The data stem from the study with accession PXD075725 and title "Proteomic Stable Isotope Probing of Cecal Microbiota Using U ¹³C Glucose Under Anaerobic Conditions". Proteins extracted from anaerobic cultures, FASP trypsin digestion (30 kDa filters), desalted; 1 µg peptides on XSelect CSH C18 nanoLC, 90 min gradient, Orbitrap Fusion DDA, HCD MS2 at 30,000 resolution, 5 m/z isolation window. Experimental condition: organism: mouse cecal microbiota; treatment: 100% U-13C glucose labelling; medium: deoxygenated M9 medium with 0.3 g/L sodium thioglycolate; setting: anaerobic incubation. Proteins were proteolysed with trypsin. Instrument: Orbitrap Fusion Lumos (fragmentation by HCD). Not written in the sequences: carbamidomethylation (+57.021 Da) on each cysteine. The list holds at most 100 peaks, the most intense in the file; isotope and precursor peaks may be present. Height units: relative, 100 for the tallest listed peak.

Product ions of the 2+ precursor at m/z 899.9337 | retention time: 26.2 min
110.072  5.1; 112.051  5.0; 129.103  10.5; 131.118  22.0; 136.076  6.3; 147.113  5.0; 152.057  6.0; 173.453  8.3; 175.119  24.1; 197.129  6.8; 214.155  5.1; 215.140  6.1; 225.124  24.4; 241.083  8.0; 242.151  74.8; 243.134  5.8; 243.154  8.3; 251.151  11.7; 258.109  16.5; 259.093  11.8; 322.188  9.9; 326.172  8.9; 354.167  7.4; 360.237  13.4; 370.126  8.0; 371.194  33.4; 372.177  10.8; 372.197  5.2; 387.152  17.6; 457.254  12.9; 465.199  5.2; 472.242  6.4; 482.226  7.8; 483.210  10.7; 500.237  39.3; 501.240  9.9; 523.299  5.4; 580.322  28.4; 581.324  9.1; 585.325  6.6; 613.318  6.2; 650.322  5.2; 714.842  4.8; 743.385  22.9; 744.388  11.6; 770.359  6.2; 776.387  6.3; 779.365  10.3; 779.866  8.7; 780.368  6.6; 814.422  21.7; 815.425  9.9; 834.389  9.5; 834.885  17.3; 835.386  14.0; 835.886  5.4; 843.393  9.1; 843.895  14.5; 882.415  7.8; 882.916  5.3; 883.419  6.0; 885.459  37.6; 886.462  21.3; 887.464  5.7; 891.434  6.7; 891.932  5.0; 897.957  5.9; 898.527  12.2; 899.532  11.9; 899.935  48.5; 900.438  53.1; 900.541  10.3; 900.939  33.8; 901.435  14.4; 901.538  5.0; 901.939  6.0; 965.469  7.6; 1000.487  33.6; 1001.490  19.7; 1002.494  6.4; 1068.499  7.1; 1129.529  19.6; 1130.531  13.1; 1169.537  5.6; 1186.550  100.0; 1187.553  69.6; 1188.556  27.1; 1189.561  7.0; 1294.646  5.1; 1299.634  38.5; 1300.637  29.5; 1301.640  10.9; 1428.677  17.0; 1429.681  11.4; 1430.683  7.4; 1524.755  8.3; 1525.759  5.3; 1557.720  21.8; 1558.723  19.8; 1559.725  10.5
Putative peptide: IQEELGDAAQ(deam)YGYGKR
Match confidence: high, 95%
PTMs: deamidation on Q10
Error: -0.3 ppm
Explained intensity: 73%
Measured neutral mass: 1797.853 Da
Residues the ladder does not order: D7-A8, A9-Q10, G14-K15
Fragment assignments: 136.076: Y immonium; 175.119: y1; 214.155: a2; 215.140: internal EL-28; 225.124: b2-17; 241.083: internal EE-18; 242.151: b2; 243.134: internal EL; 243.154: b2 iso1; 258.109: internal QE; 259.093: internal EE; 354.167: b3-17; 360.237: y3; 371.194: b3; 372.177: internal EEL; 372.197: b3 iso1; 387.152: internal QEE; 472.242: y8^2+; 482.226: b4-18; 483.210: b4-17; 500.237: b4; 501.240: b4 iso1; 523.299: y4; 580.322: y5; 581.324: y5 iso1; 585.325: a5; 613.318: b5; 650.322: y12^2+; 714.842: y13^2+; 743.385: y6; 744.388: y6 iso1; 770.359: y14-18^2+; 779.365: y14^2+; 779.866: y14^2+ iso1; 780.368: y14^2+ iso2; 834.389: y15-18^2+; 834.885: y15-17^2+; 835.386: y15-17^2+ iso1; 835.886: y15-17^2+ iso2; 843.393: y15^2+; 843.895: y15^2+ iso1; 899.935: precursor^2+; 900.438: precursor^2+ iso1; 900.939: precursor^2+ iso2; 901.435: precursor^2+ iso3; 1129.529: y10; 1130.531: y10 iso1; 1186.550: y11; 1187.553: y11 iso1; 1188.556: y11 iso2; 1189.561: y11 iso3; 1299.634: y12; 1300.637: y12 iso1; 1301.640: y12 iso2; 1428.677: y13; 1429.681: y13 iso1; 1430.683: y13 iso2; 1557.720: y14; 1558.723: y14 iso1; 1559.725: y14 iso2